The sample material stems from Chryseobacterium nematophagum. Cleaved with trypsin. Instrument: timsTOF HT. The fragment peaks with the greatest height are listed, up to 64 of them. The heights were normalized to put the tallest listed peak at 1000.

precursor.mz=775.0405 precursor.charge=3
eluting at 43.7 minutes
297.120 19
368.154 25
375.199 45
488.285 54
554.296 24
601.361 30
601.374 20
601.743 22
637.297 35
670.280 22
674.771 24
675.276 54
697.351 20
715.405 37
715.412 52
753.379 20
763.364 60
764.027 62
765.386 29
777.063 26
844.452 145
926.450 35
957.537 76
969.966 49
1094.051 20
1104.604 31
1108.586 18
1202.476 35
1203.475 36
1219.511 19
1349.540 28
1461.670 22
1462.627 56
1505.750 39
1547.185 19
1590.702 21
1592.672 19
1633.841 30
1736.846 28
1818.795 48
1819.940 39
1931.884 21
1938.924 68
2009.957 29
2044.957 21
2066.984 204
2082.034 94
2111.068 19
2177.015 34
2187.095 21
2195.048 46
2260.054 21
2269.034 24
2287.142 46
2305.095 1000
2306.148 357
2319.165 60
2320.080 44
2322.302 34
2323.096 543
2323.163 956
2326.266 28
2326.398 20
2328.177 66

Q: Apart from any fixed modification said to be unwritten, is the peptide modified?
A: Affirmative: carbamidomethylation on C10.

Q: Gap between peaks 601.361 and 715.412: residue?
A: Gap of 114.051 observed, consistent with residue mass 114.043 for asparagine (N).

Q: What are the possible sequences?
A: QQGASNTDKC(cam)EFLENLINNK [very high]

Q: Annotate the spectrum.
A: 297.120 (b3-NH3); 368.154 (b4-NH3); 375.199 (y3); 488.285 (y4); 601.361 (y5); 601.743 (b11-NH3++); 670.280 (b7-NH3); 675.276 (b12-NH3++); 697.351 (y11++); 715.412 (y6); 844.452 (y7); 926.450 (y15++); 957.537 (y8); 969.966 (y16++); 1104.604 (y9); 1202.476 (b11-NH3); 1203.475 (b11-NH3 isotope); 1219.511 (b11); 1349.540 (b12-NH3); 1462.627 (b13-NH3); 1590.702 (b14-H2O); 1818.795 (b16-NH3); 1931.884 (b17-NH3); 1938.924 (y16); 2009.957 (y17); 2044.957 (b18-H2O); 2066.984 (y18); 2177.015 (b19); 2195.048 (y19); 2323.096 (parent)